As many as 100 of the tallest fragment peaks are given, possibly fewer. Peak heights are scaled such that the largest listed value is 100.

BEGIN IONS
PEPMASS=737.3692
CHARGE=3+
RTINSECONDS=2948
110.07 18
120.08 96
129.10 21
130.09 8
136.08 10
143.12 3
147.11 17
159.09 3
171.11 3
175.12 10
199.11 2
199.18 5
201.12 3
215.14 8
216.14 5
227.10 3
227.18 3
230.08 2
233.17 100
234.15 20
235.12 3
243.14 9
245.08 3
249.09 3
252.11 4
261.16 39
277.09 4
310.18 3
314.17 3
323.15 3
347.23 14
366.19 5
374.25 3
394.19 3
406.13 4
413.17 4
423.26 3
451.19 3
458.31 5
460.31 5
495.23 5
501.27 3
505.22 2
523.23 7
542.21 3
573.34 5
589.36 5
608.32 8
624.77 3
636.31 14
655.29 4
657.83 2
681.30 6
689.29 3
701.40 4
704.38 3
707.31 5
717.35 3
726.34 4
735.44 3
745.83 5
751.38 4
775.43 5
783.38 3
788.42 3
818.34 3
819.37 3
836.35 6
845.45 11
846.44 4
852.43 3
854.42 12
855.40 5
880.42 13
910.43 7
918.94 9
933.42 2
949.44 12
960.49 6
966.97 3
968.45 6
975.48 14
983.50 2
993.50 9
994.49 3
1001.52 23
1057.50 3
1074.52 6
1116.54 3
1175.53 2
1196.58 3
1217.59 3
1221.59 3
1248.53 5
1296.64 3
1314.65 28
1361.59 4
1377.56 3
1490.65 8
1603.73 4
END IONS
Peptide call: FIIEAANHPTDPEADEILSK
How sure: almost certain, 99%
Mods: none; Chemical formula: C98H152N24O34; Calculated mass: 2209.0903 Da; Intensity explained: 68%; Cleavages seen: 15 of 19; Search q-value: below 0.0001
Fragment assignments: [(233.17, "a2"), (120.08, "imm. F"), (261.16, "b2"), (1314.65, "y12"), (1001.52, "y9"), (129.10, "y1-H2O"), (234.15, "y2"), (110.07, "imm. H"), (147.11, "y1"), (347.23, "y3"), (975.48, "y18 2+"), (854.42, "y16 2+"), (243.14, "internal IE"), (918.94, "y17 2+"), (130.09, "y1-NH3"), (215.14, "internal IE-CO"), (910.43, "y17-NH3 2+"), (589.36, "y5"), (199.18, "internal II-CO"), (460.31, "y4"), (775.43, "y7"), (216.14, "y2-H2O"), (413.17, "internal DPEA"), (252.11, "internal NH"), (1603.73, "b15-H2O"), (542.21, "internal PEADE"), (201.12, "internal LS"), (235.12, "internal HP"), (966.97, "y18-NH3 2+"), (717.35, "y13-H2O 2+"), (394.19, "internal AANH"), (374.25, "b3"), (314.17, "internal IEA"), (1217.59, "y11"), (1116.54, "y10"), (704.38, "y6"), (451.19, "internal HPTD"), (1296.64, "y12-H2O"), (227.10, "internal PE"), (227.18, "internal II"), (245.08, "internal DE"), (323.15, "internal ANH"), (783.38, "y14 2+"), (501.27, "y9 2+"), (171.11, "internal PT-CO"), (983.50, "y9-H2O"), (657.83, "y12 2+"), (199.11, "internal PT")]

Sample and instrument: Cleaved with trypsin. Acquired with HCD fragmentation.